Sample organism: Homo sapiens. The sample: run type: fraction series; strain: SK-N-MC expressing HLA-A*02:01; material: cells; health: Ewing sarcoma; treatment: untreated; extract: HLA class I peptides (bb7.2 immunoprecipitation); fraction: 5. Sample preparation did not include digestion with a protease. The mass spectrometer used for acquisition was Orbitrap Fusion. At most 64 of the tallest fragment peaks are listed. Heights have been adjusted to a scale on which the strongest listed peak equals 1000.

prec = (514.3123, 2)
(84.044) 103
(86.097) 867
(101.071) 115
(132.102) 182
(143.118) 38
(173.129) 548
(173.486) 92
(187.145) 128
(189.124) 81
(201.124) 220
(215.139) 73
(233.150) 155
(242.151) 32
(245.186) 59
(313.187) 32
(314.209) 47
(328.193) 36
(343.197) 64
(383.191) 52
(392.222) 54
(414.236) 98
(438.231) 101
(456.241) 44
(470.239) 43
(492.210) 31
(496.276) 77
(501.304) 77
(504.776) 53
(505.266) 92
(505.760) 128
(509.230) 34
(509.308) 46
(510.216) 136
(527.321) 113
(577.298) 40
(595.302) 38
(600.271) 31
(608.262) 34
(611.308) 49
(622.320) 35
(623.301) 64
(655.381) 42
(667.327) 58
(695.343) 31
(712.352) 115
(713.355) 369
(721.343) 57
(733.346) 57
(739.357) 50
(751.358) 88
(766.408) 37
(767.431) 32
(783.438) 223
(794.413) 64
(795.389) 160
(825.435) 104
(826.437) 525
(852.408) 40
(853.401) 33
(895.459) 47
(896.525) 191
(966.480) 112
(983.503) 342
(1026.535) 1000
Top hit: TLQALQQLL
Estimated confidence: confident
Also possible: none close
Mods: none; Formula: C46H82N12O14; Theoretical neutral mass: 1026.6073 Da; Precursor error: +2.6 ppm; Explained intensity: 30%; Cleavages seen: 7 of 8; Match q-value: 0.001; From protein: Mediator of RNA polymerase II transcription subunit 16 (MED16, Q9Y2X0); Organism: Homo sapiens; Observed mass: 1026.610 Da
Peak labels:
(84.044) 103 (immonium Q-NH3)
(86.097) 867 (immonium L/I)
(101.071) 115 (immonium Q)
(132.102) 182 (y1)
(143.118) 38 (n/a)
(173.129) 548 (n/a)
(173.486) 92 (n/a)
(187.145) 128 (a2)
(189.124) 81 (n/a)
(201.124) 220 (n/a)
(215.139) 73 (b2)
(233.150) 155 (n/a)
(242.151) 32 (n/a)
(245.186) 59 (y2)
(313.187) 32 (LQA internal)
(314.209) 47 (n/a)
(328.193) 36 (n/a)
(343.197) 64 (b3)
(383.191) 52 (n/a)
(392.222) 54 (n/a)
(414.236) 98 (b4)
(438.231) 101 (n/a)
(456.241) 44 (n/a)
(470.239) 43 (n/a)
(492.210) 31 (n/a)
(496.276) 77 (n/a)
(501.304) 77 (y4)
(504.776) 53 (n/a)
(505.266) 92 (n/a)
(505.760) 128 (n/a)
(509.230) 34 (n/a)
(509.308) 46 (b5-H2O)
(510.216) 136 (n/a)
(527.321) 113 (b5)
(577.298) 40 (n/a)
(595.302) 38 (n/a)
(600.271) 31 (n/a)
(608.262) 34 (n/a)
(611.308) 49 (n/a)
(622.320) 35 (n/a)
(623.301) 64 (n/a)
(655.381) 42 (b6)
(667.327) 58 (n/a)
(695.343) 31 (n/a)
(712.352) 115 (n/a)
(713.355) 369 (n/a)
(721.343) 57 (n/a)
(733.346) 57 (n/a)
(739.357) 50 (n/a)
(751.358) 88 (n/a)
(766.408) 37 (b7-NH3)
(767.431) 32 (n/a)
(783.438) 223 (b7)
(794.413) 64 (n/a)
(795.389) 160 (n/a)
(825.435) 104 (n/a)
(826.437) 525 (n/a)
(852.408) 40 (n/a)
(853.401) 33 (n/a)
(895.459) 47 (n/a)
(896.525) 191 (b8)
(966.480) 112 (n/a)
(983.503) 342 (n/a)
(1026.535) 1000 (n/a)